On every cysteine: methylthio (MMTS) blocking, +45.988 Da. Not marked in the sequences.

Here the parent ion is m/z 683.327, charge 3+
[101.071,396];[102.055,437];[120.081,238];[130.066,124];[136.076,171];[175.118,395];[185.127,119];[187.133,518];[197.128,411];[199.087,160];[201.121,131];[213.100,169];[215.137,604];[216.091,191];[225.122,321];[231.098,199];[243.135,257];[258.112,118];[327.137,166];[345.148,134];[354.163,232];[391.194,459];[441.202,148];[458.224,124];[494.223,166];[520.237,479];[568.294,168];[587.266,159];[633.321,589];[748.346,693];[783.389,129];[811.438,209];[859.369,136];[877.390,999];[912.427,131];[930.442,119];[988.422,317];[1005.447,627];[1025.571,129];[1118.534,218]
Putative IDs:
1. ELESQITELQEDLESER 0.99
Modified residues: none | Chemical formula: C84H138N22O37 | Intensity explained: 71% | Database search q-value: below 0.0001 | Protein match: Myosin-9 (MYH9, P14105) | Observed mass: 2046.959 Da
Fragment matches:
[101.071,396] (immonium Q);[102.055,437] (a1);[120.081,238] (none);[130.066,124] (none);[136.076,171] (none);[175.118,395] (y1);[185.127,119] (none);[187.133,518] (none);[197.128,411] (none);[199.087,160] (none);[201.121,131] (none);[213.100,169] (none);[215.137,604] (a2);[216.091,191] (none);[225.122,321] (b2-H2O);[231.098,199] (internal TE);[243.135,257] (b2);[258.112,118] (none);[327.137,166] (none);[345.148,134] (none);[354.163,232] (b3-H2O);[391.194,459] (y3);[441.202,148] (b4-H2O);[458.224,124] (internal LESQ);[494.223,166] (y8-H2O++);[520.237,479] (y4);[568.294,168] (none);[587.266,159] (b5);[633.321,589] (y5);[748.346,693] (y6);[783.389,129] (b7-H2O);[811.438,209] (none);[859.369,136] (none);[877.390,999] (y7);[912.427,131] (b8-H2O);[930.442,119] (b8);[988.422,317] (y8-NH3);[1005.447,627] (y8);[1025.571,129] (none);[1118.534,218] (y9)

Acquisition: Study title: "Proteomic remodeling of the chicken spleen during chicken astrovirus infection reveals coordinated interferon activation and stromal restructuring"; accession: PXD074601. Species sampled: Gallus gallus. The sample: strain: specific-pathogen-free White Leghorn; material: spleen; time: 4 days post-infection. The digesting enzyme was trypsin. The instrument used was Q Exactive.